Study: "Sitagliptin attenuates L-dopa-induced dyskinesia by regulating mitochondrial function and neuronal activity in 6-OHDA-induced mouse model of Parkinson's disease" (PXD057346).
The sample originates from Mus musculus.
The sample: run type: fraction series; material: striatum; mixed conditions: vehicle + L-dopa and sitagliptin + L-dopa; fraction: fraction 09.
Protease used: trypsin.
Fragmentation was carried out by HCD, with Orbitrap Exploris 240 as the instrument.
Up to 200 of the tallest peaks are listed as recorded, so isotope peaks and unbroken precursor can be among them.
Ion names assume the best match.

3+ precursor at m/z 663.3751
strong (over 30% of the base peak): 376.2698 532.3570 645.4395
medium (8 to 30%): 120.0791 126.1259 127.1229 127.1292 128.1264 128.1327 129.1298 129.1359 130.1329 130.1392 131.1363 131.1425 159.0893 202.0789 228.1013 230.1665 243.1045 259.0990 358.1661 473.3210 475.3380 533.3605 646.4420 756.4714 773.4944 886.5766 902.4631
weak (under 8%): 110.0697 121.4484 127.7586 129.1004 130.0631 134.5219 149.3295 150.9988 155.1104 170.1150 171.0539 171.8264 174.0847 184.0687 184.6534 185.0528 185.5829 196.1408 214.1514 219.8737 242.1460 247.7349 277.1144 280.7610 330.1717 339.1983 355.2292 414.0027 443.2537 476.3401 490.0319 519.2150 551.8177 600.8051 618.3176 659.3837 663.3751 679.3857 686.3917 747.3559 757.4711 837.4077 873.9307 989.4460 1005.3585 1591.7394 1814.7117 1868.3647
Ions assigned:
* 376.2698 = y1 +K[+229.1629]
* 475.3380 = y2 +V
* 532.3570 = y3 +G
* 645.4395 = y4 +I
* 773.4944 = y5 +Q
* 886.5766 = y6 +L
* 202.0789 = b2 +NS
* 259.0990 = b3 +G
* 358.1661 = b4 +V
* 618.3176 = b6 +LF
* 747.3559 = b7 +E
* 989.4460 = b9 +NQ
* 756.4714 = y5-NH3
* 184.0687 = b2-H2O
* 185.0528 = b2-NH3
* 174.0847 = a2
* 330.1717 = a4
* 663.3751 = precursor+++
* 214.1514 = int. QL-CO
* 242.1460 = int. QL
* 243.1045 = int. NQ
* 277.1144 = int. FE
* 355.2292 = int. QLL
* 519.2150 = int. FENQ
* 120.0791 = Imm-F
* 230.1665 = whole tag
* 126.1259 = reporter ion
* 127.1229 = reporter ion
* 127.1292 = reporter ion
* 128.1264 = reporter ion
* 128.1327 = reporter ion
* 129.1298 = reporter ion
* 129.1359 = reporter ion
* 130.1329 = reporter ion
* 130.1392 = reporter ion
* 131.1363 = reporter ion
* 131.1425 = reporter ion
* 476.3401 = y2 13C
* 533.3605 = y3 13C
* 646.4420 = y4 13C
* 757.4711 = y5-NH3 13C
Peptide: NSGVLFENQLLQIGVK[+229.1629]
Estimated confidence: 99%
Modifications: a TMT 6/10/11-plex tag on K16; Chemical formula: C87[13C]4H151N22[15N]O26; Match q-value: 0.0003; Precursor neutral mass: 1987.103 Da; Order not shown by the fragments: N1-S2, L5-F6, N8-Q9